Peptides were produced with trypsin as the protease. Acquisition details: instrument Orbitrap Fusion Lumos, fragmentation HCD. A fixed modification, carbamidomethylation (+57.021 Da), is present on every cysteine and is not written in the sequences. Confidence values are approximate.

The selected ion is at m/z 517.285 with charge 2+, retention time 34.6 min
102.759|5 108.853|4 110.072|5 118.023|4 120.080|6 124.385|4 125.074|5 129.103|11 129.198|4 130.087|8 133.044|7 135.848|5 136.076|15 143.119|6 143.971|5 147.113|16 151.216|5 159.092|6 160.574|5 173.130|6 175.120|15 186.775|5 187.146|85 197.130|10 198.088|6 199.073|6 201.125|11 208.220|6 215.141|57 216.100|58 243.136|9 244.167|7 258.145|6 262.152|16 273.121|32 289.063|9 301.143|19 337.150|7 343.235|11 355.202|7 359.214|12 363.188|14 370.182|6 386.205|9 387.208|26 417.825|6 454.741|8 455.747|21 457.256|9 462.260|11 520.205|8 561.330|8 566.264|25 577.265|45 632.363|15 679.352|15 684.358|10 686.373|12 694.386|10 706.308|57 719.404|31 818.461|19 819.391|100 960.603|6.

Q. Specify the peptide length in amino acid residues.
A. A total of 10 residues.

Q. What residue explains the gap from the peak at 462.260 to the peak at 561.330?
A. It works out to 99.070, which fits valine (V) (residue mass 99.068).

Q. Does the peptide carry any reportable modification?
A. No, none.

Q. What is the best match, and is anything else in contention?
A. TNVSAVVTDK
Estimated confidence: 99%

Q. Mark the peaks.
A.
y1-H2O	129.103
y1-NH3	130.087
y1	147.113
b2-H2O	198.088
b2-NH3	199.073
b2	216.100
y3	363.188
y4	462.260
y5	561.330
y6	632.363
y7	719.404
y8	818.461